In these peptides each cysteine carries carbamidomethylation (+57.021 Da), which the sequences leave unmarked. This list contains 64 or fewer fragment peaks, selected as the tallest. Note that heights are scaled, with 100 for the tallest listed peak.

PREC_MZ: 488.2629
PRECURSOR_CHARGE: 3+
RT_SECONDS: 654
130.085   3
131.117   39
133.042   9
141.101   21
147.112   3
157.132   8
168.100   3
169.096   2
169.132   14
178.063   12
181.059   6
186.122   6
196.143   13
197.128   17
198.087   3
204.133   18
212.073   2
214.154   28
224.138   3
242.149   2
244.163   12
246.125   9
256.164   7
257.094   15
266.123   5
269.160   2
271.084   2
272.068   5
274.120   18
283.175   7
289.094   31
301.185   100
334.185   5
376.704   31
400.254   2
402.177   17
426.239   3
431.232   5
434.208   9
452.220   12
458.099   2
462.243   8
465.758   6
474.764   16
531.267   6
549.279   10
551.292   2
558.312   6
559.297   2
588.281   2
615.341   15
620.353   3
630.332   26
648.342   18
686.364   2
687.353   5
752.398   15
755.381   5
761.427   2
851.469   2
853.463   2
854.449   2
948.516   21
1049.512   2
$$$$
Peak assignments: none
Match: unknown
Neutral mass: 1461.767 Da

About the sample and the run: Taxonomy: Homo sapiens. Sample conditions: strain: HEK293T; material: recombinant protein purified from conditioned medium; genotype: wild type; protein: LTBP1. The peptides result from digestion with trypsin. Run on Q Exactive, fragmented with HCD.